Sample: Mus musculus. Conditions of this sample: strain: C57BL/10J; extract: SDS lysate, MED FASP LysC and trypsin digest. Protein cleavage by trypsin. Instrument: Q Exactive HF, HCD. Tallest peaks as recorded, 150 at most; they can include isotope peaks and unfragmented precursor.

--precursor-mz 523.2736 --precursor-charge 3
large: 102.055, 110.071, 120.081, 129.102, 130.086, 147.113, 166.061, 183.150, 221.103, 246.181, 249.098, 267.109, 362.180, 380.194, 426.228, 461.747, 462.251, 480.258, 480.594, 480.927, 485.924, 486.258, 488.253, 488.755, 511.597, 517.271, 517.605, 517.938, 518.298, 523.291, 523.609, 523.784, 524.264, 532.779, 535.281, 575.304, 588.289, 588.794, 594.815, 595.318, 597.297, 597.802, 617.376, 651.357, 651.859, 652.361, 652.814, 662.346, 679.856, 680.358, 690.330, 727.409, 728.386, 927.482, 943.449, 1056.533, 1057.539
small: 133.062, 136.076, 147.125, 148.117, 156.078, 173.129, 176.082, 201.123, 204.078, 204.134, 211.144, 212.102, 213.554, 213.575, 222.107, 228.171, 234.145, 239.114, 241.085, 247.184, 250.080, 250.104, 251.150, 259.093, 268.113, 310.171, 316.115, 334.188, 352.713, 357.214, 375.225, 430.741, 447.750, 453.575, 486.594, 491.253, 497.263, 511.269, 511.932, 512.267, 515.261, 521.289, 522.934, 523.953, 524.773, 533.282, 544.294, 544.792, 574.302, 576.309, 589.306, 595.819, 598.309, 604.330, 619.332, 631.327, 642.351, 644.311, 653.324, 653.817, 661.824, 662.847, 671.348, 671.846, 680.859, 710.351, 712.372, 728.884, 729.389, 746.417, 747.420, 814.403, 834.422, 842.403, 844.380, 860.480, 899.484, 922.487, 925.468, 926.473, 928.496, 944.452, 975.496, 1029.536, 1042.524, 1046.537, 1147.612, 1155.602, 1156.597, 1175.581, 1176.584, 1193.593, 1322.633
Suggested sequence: EHLTRLQDAEEVK
Conf.: 0.99
Mods: none; Formula: C66H110N20O24; Precursor mass error: -0.8 ppm; Precursor neutral mass: 1566.799 Da
Peak labels: 102.055 is a1 | 110.071 is H immonium | 129.102 is y1-H2O | 130.086 is y1-NH3 | 147.113 is y1 | 148.117 is y1 iso1 | 228.171 is y2-H2O | 239.114 is a2 | 246.181 is y2 | 247.184 is y2 iso1 | 249.098 is b2-H2O | 250.104 is b2-H2O iso1 | 251.150 is int HL | 259.093 is int EE | 267.109 is b2 | 268.113 is b2 iso1 | 310.171 is b5-H2O++ | 316.115 is int DAE | 357.214 is y3-H2O | 362.180 is b3-H2O | 375.225 is y3 | 380.194 is b3 | 430.741 is b7-H2O++ | 480.258 is y12+++ | 480.594 is y12+++ iso1 | 480.927 is y12+++ iso2 | 486.258 is y4-H2O | 488.253 is b8-H2O++ | 488.755 is b8-H2O++ iso1 | 497.263 is b8++ | 517.271 is parent-H2O+++ | 517.605 is parent-H2O+++ iso1 | 517.938 is parent-H2O+++ iso2 | 532.779 is b9++ | 533.282 is b9++ iso1 | 535.281 is y9-H2O++ | 544.294 is y9++ | 544.792 is y9++ iso1 | 575.304 is y5 | 576.309 is y5 iso1 | 588.289 is b10-H2O++ | 588.794 is b10-H2O++ iso1 | 594.815 is y10++ | 595.318 is y10++ iso1 | 595.819 is y10++ iso2 | 597.297 is b10++ | 597.802 is b10++ iso1 | 598.309 is b10++ iso2 | 619.332 is b5-H2O | 642.351 is y11-H2O++ | 651.357 is y11++ | 651.859 is y11++ iso1 | 652.361 is y11++ iso2 | 652.814 is b11-H2O++ | 661.824 is b11++ | 690.330 is y6 | 860.480 is b7-H2O | 975.496 is b8-H2O | 1046.537 is b9-H2O | 1175.581 is b10-H2O | 1176.584 is b10-H2O iso1 | 1193.593 is b10 | 1322.633 is b11